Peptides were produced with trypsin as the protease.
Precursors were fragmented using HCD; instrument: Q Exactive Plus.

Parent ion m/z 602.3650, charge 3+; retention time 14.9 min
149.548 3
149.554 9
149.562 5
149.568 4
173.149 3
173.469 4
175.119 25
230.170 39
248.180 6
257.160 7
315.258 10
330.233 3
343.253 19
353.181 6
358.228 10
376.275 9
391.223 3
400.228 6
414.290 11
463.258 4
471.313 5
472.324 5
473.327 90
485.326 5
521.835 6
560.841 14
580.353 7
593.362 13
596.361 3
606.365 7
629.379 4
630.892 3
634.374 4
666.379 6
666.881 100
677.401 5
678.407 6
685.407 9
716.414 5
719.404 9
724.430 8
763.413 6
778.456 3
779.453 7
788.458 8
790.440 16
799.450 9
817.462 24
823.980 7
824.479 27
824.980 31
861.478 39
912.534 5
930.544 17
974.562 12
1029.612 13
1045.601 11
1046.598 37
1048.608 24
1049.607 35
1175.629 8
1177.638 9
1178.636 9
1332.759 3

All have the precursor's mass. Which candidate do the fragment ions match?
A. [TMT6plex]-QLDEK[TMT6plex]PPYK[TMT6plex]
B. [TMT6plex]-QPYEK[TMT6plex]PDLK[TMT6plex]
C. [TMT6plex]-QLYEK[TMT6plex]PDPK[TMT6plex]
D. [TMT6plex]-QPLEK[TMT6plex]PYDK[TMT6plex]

Chosen: C ([TMT6plex]-QLYEK[TMT6plex]PDPK[TMT6plex]). Looking at matched b and y ions, we get 4 for A, 3 for B, 12 for C and 3 for D.

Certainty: firm, 99%
Peaks accounted for: 230.17 = cleaved tag, 330.23 = a1+, 358.23 = b1+, 376.28 = y1+, 471.31 = b2+, 473.33 = y2+, 521.84 = y5++, 560.84 = b5++, 596.36 = prec-H2O+++, 634.37 = b3+, 666.88 = b7++, 685.41 = y4+, 724.43 = y8++, 763.41 = b4+, 1332.76 = b7+